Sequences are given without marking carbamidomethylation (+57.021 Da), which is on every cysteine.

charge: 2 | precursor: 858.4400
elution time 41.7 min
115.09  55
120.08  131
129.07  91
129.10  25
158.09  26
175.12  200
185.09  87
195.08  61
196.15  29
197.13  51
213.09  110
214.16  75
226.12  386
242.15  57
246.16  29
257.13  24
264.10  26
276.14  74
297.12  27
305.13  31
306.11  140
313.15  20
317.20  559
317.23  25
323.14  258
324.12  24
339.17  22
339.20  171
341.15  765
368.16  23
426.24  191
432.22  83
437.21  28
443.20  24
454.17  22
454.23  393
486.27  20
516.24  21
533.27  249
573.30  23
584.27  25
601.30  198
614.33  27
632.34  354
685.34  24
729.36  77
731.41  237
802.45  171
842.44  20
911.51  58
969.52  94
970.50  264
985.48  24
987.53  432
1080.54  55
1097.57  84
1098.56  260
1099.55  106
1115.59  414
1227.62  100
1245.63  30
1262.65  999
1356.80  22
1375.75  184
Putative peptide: DPQIFQQGAVVTDAAR, 99%
Modifications: none
Calculated monoisotopic mass: 1714.8638 Da
Precursor error: +0.9 ppm
Intensity explained: 90%
Bond coverage: 13 of 15
From protein: Glutathione hydrolase 7 (GGT7, Q9UJ14)
Measured neutral mass: 1714.865 Da
Identified fragments: {"imm F": 120.08, "internal-GA": 129.07, "y1-NH3": 158.09, "y1": 175.12, "a2": 185.09, "b2-H2O": 195.08, "b2": 213.09, "internal-QI-CO": 214.16, "internal-PQ": 226.12, "internal-QI": 242.15, "y2": 246.16, "internal-QQ": 257.13, "internal-FQ": 276.14, "a3": 313.15, "y3": 317.20, "b3-H2O": 323.14, "b3-NH3": 324.12, "internal-PQI": 339.20, "b3": 341.15, "a4": 426.24, "y4": 432.22, "b4-NH3": 437.21, "b4": 454.23, "internal-PQIF": 486.27, "y5-NH3": 516.24, "y5": 533.27, "b5-NH3": 584.27, "b5": 601.30, "y6-H2O": 614.33, "y6": 632.34, "b6": 729.36, "y7": 731.41, "y8": 802.45, "y9-NH3": 842.44, "y10-H2O": 969.52, "y10-NH3": 970.50, "b9": 985.48, "y10": 987.53, "y11-H2O": 1097.57, "y11-NH3": 1098.56, "y11": 1115.59, "y12-NH3": 1245.63, "y12": 1262.65, "y13": 1375.75}

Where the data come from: organism=Homo sapiens. MS2 fragmentation method: HCD.